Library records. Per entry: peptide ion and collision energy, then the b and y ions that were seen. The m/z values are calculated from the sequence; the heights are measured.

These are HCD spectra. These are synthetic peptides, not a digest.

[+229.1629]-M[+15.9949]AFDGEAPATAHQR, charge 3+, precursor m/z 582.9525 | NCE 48
896.402  13 b6
851.448  8 y8
780.411  68 y7
767.360  32 b5
710.338  23 b4
683.358  85 y6
612.321  75 y5
595.311  34 b3
511.274  46 y4
448.243  100 b2
440.236  41 y3
377.206  86 b1
342.183  9 y6(2+)
306.664  6 y5(2+)
303.178  40 y2
220.622  11 y3(2+)
175.119  96 y1

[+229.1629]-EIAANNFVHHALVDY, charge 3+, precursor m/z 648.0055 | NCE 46
1225.653  2 b9
1088.594  24 b8
989.525  30 b7
842.457  49 b6
728.414  40 b5
717.378  2 b11(2+)
681.859  3 b10(2+)
614.371  52 b4
613.330  12 b9(2+)
543.334  100 b3
472.297  81 b2
359.213  83 b1
297.108  24 y2
182.081  67 y1

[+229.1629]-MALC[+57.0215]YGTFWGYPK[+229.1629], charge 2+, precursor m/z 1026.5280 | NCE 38
1579.728  2 b11
1507.724  2 y10
1416.664  6 b10
1359.643  3 b9
1347.693  2 y9
1184.630  4 y8
1173.563  9 b8
1127.609  2 y7
925.447  10 b6
879.493  11 y5
868.426  9 b5
705.363  24 b4
693.413  18 y4
636.392  10 y3
545.332  24 b3
473.328  100 y2
432.248  37 b2
376.276  13 y1
361.211  25 b1

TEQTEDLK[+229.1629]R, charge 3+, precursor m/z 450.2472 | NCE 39
990.578  2 y6
889.530  2 y5
645.461  3 y3
624.343  33 y8(2+)
559.822  100 y7(2+)
495.793  90 y6(2+)
445.269  29 y5(2+)
380.748  40 y4(2+)
359.156  1 b3
323.234  80 y3(2+)
266.692  7 y2(2+)
231.098  29 b2
175.119  35 y1

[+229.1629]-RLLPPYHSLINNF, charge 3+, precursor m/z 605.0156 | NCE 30
1306.783  2 b9
1106.667  3 b7
969.608  13 b6
824.480  39 b12(2+)
767.459  80 b11(2+)
710.437  60 b10(2+)
653.895  100 b9(2+)
612.439  17 b3
597.353  95 b8(2+)
553.837  50 b7(2+)
507.256  3 y4
499.355  2 b2
485.308  16 b6(2+)
403.776  3 b5(2+)
394.172  7 y3
386.271  2 b1
355.250  4 b4(2+)
306.723  5 b3(2+)
280.129  18 y2
250.181  2 b2(2+)
166.086  21 y1

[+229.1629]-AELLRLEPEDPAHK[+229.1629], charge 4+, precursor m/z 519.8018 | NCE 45
1395.768  3 b10
1054.646  2 b7
698.388  48 b10(2+)
681.424  5 y4
656.418  7 b4
640.874  13 b9(2+)
584.372  13 y3
576.353  7 b8(2+)
543.334  18 b3
527.827  30 b7(2+)
513.335  33 y2
463.305  7 b6(2+)
430.250  15 b2
406.763  11 b5(2+)
376.276  100 y1
341.216  8 y4(2+)
301.207  6 b1
292.690  10 y3(2+)
257.171  55 y2(2+)

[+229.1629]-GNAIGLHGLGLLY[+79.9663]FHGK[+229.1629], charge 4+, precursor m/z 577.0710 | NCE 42
1243.644  1 y8
1073.538  3 y6
960.454  7 y5
892.520  1 b7
794.926  2 b13(2+)
775.908  1 y11(2+)
755.461  37 b6
717.424  17 y4
707.378  8 y10(2+)
678.868  3 y9(2+)
673.411  3 b12(2+)
642.377  81 b5
622.326  9 y8(2+)
616.869  12 b11(2+)
593.815  4 y7(2+)
585.356  22 b4
570.356  40 y3
560.327  40 b10(2+)
537.273  9 y6(2+)
531.817  8 b9(2+)
517.608  5 y11(3+)
480.731  12 y5(2+)
475.274  27 b8(2+)
472.272  46 b3
446.764  14 b7(2+)
433.297  100 y2
401.235  14 b2
376.276  15 y1
359.216  6 y4(2+)
287.192  3 b1
285.682  28 y3(2+)

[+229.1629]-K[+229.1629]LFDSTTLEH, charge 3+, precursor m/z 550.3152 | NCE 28
747.434  100 b9(2+)
687.331  3 y6
682.913  34 b8(2+)
626.371  42 b7(2+)
575.847  8 b6(2+)
525.323  2 b5(2+)
481.807  14 b4(2+)
424.294  2 b3(2+)
398.203  1 y3
350.760  1 b2(2+)
285.119  6 y2
156.077  44 y1

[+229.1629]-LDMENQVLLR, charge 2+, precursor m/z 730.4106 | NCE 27
1285.702  15 b9
1172.618  17 b8
1117.567  27 y9
1059.534  25 b7
1002.540  63 y8
960.466  24 b6
871.500  9 y7
832.407  7 b5
742.457  28 y6
718.364  33 b4
628.414  10 y5
589.322  11 b3
500.355  5 y4
458.281  100 b2
401.287  5 y3
343.254  37 b1
288.203  8 y2
175.119  79 y1

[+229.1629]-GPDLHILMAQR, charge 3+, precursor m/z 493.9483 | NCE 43
868.482  2 y7
749.414  3 b5
731.423  16 y6
618.339  29 y5
612.355  43 b4
505.255  12 y4
499.271  100 b3
431.753  1 b6(2+)
384.244  1 b2
375.211  9 b5(2+)
374.215  5 y3
303.178  1 y2
287.192  7 b1
175.119  15 y1